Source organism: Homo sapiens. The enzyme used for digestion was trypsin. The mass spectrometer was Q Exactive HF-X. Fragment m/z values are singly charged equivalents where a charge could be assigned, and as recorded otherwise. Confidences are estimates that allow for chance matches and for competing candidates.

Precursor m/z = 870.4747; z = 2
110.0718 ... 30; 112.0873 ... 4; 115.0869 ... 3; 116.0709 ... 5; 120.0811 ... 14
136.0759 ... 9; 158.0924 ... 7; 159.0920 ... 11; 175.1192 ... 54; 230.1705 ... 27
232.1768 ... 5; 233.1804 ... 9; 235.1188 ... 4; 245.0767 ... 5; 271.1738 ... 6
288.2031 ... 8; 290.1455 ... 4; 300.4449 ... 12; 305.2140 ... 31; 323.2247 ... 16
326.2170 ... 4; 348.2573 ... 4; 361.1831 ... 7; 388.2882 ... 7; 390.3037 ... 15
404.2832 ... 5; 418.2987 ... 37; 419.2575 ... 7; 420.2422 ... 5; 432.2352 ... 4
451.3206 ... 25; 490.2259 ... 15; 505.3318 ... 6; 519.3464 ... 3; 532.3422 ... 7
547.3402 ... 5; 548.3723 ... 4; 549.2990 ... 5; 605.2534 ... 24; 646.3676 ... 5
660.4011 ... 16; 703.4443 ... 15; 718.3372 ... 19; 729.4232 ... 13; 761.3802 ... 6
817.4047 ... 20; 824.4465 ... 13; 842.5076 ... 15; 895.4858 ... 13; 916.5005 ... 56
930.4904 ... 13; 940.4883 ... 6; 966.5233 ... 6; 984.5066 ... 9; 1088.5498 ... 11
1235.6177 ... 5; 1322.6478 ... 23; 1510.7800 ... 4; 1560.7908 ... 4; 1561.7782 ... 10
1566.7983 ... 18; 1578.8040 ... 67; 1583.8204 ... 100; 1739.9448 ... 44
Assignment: [TMTpro]-LSFGDAAQTLWAR (0.99)
Modifications: a TMTpro tag on the N-terminus
Precursor error: +1.2 ppm
Explained intensity: 37%
Cleavages seen: 9 of 12
Source protein: Disco-interacting protein 2 homolog B (DIP2B, Q9P265)
Residues: 1422-1434
Organism: Homo sapiens
Peak labels: 916.5005 y8, 175.1192 y1, 1739.9448 precursor, 418.2987 b1, 305.2140 whole tag, 1322.6478 y12, 390.3037 a1, 120.0811 immonium F, 895.4858 b6, 824.4465 b5, 1088.5498 y10, 159.0920 immonium W, 158.0924 y1-17, 966.5233 b7, 505.3318 b2, 1235.6177 y11, 646.3676 y5, 112.0873 immonium R-17, 432.2352 y3